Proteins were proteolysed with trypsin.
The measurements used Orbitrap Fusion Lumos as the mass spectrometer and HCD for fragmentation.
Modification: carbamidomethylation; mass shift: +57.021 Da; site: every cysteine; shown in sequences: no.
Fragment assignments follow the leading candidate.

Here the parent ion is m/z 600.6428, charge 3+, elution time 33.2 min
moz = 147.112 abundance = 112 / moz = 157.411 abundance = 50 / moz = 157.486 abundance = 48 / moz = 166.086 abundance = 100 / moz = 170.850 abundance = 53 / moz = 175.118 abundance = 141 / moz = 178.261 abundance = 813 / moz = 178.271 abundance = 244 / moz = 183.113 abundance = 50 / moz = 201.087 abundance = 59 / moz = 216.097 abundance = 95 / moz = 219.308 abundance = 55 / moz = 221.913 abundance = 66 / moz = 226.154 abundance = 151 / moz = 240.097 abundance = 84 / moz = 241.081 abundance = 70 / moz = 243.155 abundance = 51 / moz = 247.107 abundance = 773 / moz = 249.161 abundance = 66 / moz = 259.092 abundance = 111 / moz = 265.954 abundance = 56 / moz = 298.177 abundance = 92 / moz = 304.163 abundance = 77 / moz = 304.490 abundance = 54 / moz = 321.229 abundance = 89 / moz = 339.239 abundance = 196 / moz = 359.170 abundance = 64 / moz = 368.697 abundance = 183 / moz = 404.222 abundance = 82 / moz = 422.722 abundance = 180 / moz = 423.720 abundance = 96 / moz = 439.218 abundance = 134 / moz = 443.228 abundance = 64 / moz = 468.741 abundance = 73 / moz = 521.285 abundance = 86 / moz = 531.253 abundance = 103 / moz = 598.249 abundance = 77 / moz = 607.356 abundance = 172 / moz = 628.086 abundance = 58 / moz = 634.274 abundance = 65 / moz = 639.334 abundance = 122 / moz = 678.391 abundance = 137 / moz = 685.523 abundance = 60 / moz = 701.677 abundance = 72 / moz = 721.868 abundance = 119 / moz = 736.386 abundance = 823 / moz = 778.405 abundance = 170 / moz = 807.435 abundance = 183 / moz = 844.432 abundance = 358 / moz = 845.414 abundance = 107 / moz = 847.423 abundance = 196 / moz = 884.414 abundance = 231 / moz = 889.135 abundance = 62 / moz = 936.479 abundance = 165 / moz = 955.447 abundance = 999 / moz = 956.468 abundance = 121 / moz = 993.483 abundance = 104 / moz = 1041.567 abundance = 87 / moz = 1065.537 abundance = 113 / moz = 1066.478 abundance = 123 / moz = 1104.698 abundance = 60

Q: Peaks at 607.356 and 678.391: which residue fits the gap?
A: Here the gap is 71.035, a match for alanine (A) with its residue mass of 71.037.

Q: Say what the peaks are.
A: y1 147.112, y3 439.218, y5 639.334, y6 736.386, y6^2+ 368.697, y8 993.483, b2 226.154, b3 339.239, b6 607.356, b7 678.391, b8 807.435, b8^2+ 404.222, b9 936.479, b9^2+ 468.741, y7-NH3 847.423, y7-H2O^2+ 423.720, b3-H2O 321.229, internal PSL 298.177, internal PGNAEE 598.249

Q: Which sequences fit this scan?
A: KPLPGNAEEQPSLYEK (prob. 99%)